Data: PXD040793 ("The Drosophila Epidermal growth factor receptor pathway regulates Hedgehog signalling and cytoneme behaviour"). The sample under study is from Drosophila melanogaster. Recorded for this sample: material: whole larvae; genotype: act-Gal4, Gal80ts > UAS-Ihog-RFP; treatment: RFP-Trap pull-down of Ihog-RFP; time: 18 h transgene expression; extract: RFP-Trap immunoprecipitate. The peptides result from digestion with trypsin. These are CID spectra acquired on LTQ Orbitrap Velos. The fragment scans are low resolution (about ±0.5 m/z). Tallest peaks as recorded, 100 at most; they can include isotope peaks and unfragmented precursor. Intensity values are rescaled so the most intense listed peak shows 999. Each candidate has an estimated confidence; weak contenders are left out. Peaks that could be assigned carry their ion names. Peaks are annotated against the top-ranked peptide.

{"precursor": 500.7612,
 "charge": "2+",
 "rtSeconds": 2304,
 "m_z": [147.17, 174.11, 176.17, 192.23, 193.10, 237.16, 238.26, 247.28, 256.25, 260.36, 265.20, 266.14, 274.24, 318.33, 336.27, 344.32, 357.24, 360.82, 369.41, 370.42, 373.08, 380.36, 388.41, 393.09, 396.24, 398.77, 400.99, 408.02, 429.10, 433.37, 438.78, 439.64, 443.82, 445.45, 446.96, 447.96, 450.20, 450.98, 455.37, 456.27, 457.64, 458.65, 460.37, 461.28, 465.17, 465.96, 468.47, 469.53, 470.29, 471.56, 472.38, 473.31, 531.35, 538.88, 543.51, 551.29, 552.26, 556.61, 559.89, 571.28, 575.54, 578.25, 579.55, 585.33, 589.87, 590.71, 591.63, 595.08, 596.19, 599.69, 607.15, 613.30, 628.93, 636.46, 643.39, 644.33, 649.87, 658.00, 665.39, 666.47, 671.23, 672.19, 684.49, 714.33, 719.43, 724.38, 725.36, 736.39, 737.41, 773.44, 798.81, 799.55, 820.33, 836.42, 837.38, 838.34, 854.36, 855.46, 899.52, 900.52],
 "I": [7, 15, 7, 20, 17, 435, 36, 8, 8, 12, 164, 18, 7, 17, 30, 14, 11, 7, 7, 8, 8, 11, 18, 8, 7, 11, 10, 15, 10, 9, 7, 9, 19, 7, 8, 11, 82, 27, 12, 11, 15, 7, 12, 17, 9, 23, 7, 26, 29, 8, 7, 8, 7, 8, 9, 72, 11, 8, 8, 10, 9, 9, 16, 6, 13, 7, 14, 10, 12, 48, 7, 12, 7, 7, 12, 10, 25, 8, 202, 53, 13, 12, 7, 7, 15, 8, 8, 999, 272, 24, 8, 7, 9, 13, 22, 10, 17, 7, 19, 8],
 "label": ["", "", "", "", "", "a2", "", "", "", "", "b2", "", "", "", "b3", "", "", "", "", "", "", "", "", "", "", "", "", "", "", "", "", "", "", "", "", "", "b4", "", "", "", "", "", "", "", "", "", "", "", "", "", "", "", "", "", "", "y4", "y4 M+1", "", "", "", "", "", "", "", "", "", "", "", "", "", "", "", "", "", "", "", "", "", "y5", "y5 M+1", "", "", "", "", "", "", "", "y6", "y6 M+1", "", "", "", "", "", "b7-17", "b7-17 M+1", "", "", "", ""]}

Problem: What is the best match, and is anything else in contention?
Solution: TYANYQIK
Est. probability: 0.99
Not ruled out: none found